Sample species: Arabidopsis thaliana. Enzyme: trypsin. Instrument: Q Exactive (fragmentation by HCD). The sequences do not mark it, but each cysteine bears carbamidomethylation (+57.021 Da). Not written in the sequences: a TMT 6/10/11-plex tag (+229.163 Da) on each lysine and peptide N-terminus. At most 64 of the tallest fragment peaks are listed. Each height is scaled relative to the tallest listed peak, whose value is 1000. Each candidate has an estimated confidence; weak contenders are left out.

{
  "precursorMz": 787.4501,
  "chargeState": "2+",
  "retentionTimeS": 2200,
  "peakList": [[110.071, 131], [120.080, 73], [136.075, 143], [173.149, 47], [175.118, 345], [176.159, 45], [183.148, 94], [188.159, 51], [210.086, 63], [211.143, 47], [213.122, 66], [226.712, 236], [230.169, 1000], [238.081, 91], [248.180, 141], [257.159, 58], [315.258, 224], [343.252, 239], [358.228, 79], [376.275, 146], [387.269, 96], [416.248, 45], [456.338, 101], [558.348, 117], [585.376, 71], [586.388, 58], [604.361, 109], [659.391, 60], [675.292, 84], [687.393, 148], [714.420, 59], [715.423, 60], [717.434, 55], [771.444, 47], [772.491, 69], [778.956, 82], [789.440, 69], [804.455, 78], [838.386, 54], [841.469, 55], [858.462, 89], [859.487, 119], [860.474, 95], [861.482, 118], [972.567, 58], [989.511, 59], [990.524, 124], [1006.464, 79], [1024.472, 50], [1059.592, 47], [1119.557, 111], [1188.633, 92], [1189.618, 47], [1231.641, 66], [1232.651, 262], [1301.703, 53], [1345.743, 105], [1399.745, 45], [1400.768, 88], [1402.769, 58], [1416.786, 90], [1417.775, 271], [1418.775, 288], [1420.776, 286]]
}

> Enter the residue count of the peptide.
Residue count: 12.

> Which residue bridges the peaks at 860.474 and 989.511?
Delta = 129.037; match: glutamate (E) (residue mass 129.043).

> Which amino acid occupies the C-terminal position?
R = arginine.

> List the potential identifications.
* ILEEGSLSELVR 0.99

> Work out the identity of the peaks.
- tag ion, 230.169
- y1, 175.118
- b1, 343.252
- a1, 315.258
- b2, 456.338
- y3, 387.269
- y8, 860.474
- b6, 858.462
- b3, 585.376
- y11, 1231.641
- y9, 989.511
- b4, 714.420
- y2-NH3, 257.159
- b5, 771.444

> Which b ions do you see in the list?
b1, b2, b3, b4, b5 and b6.